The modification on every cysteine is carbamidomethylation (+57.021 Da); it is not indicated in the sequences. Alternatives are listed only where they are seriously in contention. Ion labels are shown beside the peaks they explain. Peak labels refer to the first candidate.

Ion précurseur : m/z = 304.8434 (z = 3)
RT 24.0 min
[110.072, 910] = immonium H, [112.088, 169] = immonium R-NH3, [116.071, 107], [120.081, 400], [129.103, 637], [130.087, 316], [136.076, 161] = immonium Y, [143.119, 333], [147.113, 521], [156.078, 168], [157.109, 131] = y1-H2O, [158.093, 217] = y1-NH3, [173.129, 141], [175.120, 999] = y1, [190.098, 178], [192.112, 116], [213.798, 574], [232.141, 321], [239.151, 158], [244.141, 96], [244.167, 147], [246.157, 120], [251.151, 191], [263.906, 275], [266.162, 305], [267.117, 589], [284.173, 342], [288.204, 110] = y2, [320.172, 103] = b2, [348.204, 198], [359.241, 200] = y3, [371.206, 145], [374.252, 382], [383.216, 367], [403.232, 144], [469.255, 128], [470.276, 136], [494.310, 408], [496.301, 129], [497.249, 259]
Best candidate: RYHPALR
How sure: leaning, 70%
Neutral mass: 911.508 Da

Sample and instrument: The protease used was trypsin. The method of fragmentation was HCD.